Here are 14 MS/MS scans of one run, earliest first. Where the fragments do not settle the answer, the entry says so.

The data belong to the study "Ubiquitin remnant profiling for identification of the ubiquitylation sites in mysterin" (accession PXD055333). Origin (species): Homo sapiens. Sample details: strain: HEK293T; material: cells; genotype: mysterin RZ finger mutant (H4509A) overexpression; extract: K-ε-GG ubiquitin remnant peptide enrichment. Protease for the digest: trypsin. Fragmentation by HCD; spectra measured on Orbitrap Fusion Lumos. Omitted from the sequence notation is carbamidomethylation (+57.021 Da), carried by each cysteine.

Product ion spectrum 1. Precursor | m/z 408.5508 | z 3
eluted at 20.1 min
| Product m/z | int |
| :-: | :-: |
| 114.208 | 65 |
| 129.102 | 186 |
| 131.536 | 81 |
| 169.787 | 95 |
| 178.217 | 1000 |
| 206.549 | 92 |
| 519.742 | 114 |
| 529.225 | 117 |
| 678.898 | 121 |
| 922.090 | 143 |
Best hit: no confident match

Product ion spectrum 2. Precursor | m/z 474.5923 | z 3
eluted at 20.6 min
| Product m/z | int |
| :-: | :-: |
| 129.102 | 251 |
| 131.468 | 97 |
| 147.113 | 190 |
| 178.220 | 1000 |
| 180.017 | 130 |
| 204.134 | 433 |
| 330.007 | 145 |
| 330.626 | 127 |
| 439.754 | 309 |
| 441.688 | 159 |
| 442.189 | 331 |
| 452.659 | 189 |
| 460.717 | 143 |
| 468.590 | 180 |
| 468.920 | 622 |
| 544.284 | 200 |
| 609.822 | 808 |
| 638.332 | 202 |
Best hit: no reliable match

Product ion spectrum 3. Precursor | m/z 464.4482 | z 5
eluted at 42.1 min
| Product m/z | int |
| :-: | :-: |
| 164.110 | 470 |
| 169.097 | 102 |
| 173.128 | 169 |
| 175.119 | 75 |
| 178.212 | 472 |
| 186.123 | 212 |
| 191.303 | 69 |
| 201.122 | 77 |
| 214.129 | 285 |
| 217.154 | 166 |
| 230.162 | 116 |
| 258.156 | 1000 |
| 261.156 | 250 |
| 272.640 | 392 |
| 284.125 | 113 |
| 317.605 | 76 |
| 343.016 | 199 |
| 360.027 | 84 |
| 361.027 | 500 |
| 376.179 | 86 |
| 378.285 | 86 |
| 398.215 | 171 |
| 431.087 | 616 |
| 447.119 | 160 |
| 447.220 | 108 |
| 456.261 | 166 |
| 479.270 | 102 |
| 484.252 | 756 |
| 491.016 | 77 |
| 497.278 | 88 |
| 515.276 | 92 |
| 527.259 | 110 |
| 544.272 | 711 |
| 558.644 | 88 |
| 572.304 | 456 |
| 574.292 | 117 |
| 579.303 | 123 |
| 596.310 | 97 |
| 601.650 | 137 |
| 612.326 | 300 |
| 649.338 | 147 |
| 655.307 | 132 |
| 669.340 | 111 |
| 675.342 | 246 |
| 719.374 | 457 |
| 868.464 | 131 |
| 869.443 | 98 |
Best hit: none found

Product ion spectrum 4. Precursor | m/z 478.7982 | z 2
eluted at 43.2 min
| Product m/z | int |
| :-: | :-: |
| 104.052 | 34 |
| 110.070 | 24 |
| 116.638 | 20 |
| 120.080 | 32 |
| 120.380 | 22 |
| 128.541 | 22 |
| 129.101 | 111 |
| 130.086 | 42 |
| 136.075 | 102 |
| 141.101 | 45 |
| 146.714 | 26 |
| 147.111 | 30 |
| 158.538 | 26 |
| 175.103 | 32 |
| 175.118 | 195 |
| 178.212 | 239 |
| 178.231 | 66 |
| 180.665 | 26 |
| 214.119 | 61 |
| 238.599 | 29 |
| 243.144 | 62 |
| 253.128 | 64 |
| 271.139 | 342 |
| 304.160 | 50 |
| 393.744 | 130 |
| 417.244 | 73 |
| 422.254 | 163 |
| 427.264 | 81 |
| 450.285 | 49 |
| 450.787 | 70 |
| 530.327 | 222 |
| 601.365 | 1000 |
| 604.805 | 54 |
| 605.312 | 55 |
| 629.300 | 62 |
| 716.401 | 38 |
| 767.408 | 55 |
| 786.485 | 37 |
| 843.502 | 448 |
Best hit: IK[GG]ALLER [strong]
Monoisotopic mass: 955.5815 Da; Cleavages seen: 6 of 6
Interpreted peaks:
- y5, 601.365
- y6, 843.502
- y4, 530.327
- y1, 175.118
- y6^2, 422.254
- b3, 427.264
- y3, 417.244
- y2, 304.160

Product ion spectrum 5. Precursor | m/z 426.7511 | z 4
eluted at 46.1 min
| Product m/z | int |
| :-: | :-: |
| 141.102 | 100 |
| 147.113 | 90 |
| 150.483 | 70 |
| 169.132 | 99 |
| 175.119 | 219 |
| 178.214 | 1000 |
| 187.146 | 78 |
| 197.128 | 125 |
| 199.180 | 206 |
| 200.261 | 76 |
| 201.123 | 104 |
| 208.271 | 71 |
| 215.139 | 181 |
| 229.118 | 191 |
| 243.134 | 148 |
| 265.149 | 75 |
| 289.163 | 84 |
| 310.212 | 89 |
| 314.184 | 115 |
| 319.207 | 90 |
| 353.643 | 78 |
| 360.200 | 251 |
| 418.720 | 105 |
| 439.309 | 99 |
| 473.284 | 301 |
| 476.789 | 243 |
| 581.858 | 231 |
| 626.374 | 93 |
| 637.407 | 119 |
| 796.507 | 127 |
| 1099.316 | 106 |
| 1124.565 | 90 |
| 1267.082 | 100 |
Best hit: unidentified

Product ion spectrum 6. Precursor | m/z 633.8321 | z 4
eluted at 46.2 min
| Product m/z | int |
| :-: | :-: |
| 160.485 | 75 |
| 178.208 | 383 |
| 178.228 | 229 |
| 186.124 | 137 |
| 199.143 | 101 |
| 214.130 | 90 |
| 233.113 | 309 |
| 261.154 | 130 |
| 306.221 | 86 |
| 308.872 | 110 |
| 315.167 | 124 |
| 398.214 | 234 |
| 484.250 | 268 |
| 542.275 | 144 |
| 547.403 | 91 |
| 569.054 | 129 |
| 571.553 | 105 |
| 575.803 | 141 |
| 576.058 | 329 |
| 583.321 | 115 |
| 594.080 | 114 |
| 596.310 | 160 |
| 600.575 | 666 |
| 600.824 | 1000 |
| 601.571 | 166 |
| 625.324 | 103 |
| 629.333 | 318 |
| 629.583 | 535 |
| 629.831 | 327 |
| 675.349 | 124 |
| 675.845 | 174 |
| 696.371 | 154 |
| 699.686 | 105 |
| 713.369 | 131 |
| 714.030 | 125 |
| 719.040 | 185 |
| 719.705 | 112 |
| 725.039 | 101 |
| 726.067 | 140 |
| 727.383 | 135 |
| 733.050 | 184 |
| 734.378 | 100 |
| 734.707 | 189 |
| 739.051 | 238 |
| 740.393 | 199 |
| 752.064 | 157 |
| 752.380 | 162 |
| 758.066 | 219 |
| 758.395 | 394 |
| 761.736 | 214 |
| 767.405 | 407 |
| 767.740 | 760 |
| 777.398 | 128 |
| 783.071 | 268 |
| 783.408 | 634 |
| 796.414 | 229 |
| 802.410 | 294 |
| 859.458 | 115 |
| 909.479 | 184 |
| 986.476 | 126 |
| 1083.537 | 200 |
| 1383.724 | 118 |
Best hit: not identified

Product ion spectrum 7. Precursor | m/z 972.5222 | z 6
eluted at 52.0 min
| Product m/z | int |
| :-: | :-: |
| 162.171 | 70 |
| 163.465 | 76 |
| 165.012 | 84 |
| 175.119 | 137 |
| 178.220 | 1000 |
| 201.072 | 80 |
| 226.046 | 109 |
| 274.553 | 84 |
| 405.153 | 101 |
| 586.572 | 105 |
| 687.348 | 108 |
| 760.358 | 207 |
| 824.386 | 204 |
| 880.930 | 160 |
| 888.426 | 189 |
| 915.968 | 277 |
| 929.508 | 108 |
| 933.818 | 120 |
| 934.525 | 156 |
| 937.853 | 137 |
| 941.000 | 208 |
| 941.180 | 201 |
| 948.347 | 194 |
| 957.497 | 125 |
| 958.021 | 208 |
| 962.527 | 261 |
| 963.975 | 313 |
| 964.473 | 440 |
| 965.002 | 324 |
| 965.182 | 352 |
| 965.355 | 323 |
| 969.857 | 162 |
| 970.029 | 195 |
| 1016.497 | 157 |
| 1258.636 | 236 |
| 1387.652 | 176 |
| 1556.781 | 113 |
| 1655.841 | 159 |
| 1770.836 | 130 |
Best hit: unassigned

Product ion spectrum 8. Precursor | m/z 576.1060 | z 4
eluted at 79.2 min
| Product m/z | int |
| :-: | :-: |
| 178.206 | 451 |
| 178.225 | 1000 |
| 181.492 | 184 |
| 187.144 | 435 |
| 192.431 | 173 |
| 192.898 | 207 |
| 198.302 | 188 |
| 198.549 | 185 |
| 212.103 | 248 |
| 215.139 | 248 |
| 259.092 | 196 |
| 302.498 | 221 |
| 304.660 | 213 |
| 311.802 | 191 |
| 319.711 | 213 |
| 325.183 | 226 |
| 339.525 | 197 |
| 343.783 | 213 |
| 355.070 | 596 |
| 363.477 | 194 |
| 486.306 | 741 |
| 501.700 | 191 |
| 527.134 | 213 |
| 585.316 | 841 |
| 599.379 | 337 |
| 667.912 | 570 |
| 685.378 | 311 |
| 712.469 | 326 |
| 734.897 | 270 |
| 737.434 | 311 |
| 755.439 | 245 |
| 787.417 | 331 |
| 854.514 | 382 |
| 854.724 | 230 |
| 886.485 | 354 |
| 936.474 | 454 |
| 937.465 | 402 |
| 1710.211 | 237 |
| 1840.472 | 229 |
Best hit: no peptide assigned

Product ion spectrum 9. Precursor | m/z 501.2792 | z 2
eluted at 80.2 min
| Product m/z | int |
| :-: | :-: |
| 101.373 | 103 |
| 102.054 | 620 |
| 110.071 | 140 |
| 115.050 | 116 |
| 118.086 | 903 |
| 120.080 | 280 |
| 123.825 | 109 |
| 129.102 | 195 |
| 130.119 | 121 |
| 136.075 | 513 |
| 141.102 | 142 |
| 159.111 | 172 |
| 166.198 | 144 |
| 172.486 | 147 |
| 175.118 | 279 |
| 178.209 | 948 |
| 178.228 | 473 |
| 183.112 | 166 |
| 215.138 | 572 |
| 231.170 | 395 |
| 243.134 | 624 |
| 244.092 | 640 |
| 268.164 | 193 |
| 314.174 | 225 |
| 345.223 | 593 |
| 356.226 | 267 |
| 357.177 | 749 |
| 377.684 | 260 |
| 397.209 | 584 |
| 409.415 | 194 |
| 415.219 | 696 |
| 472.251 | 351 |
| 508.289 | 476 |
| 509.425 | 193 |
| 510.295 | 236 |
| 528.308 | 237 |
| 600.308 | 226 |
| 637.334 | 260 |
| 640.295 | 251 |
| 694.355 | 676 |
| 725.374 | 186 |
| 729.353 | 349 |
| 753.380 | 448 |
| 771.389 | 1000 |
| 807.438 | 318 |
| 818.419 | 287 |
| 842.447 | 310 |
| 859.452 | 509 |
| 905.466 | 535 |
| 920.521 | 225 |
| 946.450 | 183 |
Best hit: LEATINELV [strong]
Monoisotopic mass: 1000.5441 Da; Cleavages seen: 6 of 8
Interpreted peaks:
- b7, 771.389
- y1, 118.086
- int INE, 357.177
- b4, 415.219
- b2, 243.134
- Imm-E, 102.054
- b4-H2O, 397.209
- a2, 215.138
- b7-H2O, 753.380
- y2, 231.170
- b5, 528.308
- b5-H2O, 510.295
- b3, 314.174

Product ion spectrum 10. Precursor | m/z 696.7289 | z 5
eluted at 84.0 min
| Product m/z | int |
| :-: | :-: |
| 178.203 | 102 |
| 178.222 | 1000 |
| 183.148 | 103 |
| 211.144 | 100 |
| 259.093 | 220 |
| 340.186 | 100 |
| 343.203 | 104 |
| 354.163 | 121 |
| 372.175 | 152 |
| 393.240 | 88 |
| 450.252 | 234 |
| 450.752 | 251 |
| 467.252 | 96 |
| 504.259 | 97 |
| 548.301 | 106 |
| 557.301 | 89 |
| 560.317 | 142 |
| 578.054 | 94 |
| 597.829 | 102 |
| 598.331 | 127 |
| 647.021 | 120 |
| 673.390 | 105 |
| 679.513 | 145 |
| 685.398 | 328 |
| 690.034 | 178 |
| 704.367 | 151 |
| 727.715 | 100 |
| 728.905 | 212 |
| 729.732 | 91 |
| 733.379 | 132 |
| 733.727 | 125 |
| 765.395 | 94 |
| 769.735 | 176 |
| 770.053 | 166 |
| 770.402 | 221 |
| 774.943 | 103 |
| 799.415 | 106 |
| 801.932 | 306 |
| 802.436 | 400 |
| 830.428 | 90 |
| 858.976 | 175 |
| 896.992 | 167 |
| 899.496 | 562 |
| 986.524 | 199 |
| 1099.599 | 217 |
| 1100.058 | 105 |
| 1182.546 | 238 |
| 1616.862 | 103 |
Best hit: no confident match

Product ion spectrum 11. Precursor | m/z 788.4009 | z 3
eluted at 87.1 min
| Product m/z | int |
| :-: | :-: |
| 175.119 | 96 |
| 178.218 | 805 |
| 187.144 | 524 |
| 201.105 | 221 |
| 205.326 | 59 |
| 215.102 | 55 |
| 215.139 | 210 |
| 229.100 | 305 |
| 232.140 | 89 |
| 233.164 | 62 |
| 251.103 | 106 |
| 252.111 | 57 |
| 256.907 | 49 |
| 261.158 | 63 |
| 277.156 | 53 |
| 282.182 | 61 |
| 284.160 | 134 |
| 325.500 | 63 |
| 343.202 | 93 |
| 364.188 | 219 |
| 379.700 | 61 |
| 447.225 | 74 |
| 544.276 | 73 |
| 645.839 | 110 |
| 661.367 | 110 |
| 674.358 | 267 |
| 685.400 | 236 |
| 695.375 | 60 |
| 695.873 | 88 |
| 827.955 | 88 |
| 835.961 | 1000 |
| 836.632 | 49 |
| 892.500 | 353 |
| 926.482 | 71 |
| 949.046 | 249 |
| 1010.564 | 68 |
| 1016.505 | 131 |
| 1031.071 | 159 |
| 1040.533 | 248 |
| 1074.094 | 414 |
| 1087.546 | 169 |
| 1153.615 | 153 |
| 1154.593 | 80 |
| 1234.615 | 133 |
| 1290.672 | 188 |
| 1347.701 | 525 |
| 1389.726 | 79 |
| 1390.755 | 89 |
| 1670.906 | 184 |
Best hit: no reliable match
Some peaks fit a peptide that may have been co-isolated: TLSYLLPAIVHINHQPFLER, charge 3, m/z 787.77; its peaks: y1 175.119, b2 215.139, y5 661.367, y7 926.482, y8 1040.533, y9 1153.615, y10 1290.672, y14 1670.906

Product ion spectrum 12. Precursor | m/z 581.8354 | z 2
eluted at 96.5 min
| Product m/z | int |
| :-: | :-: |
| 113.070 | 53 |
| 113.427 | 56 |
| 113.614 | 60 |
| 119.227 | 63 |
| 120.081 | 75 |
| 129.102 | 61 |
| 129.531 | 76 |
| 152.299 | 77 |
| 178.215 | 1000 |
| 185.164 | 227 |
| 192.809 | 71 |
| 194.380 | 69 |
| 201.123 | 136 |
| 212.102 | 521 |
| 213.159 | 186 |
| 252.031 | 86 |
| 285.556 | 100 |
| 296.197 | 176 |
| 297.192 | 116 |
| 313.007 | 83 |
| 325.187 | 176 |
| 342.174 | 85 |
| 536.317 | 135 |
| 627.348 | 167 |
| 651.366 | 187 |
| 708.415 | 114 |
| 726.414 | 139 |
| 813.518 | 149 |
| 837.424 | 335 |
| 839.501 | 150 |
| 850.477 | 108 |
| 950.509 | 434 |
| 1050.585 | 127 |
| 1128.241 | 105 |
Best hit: IVIWDFLTR [weak]
Interpreted peaks:
- y7, 950.509
- y6, 837.424
- a2, 185.164
- b2, 213.159
- b5, 627.348
- y4, 536.317
- Imm-F, 120.081

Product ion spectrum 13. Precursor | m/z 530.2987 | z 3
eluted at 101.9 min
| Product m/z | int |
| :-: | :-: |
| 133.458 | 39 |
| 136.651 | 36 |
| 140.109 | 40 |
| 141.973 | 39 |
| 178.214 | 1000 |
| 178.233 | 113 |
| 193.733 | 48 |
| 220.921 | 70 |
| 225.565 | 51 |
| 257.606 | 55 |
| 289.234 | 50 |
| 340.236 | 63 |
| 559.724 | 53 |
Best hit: no peptide assigned

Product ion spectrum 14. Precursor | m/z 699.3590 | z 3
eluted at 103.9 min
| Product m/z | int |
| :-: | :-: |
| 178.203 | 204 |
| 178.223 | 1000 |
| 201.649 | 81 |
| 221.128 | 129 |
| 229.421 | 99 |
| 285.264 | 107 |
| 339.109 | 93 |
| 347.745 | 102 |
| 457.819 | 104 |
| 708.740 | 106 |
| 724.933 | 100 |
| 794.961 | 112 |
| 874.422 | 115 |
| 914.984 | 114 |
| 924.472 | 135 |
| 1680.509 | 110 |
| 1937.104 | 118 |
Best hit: not identified